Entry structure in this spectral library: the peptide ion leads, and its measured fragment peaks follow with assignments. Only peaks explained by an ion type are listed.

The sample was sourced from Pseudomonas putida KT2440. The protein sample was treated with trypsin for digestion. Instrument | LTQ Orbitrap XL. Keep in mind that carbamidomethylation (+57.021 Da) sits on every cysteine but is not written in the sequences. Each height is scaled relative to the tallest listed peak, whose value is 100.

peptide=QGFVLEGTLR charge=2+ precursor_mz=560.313
934.525 <13%> y(8) | 787.462 <23%> y(7) | 688.396 <84%> y(6) | 575.318 <55%> y(5) | 551.304 <87%> p-H2O++ | 446.271 <40%> y(4) | 333.155 <14%> b(3) | 175.118 <59%> y(1) |
168.077 <22%> b(2)-H2O | 120.080 <27%> F immonium | 86.097 <100%> L/I immonium
Confidence: confident

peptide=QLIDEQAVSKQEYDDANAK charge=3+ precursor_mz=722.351
1268.583 <41%> y(11) | 1053.441 <17%> y(9) | 962.942 <47%> y(17)++ iso1 | 962.447 <34%> y(17)++ | 925.379 <19%> y(8) | 905.913 <55%> y(16)++ | 848.388 <8%> y(15)++ | 796.349 <26%> y(7) |
780.388 <7%> b(7)-H2O | 719.843 <23%> y(13)++ | 716.345 <100%> p-H2O+++ | 444.169 <7%> internal DEQA | 403.230 <15%> y(4) | 245.077 <16%> internal DE | 216.134 <17%> internal SK | 214.154 <66%> a(2)
Confidence: confident

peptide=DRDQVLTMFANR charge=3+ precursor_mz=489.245
810.411 <5%> b(7)-H2O | 739.354 <72%> y(6) | 727.374 <18%> b(6) | 638.307 <40%> y(5) | 614.287 <83%> b(5) | 586.290 <31%> a(5) | 515.219 <58%> b(4) | 507.265 <100%> y(4) |
360.198 <37%> y(3) | 175.118 <18%> y(1) | 120.081 <38%> F immonium | 104.053 <17%> M immonium
Confidence: confident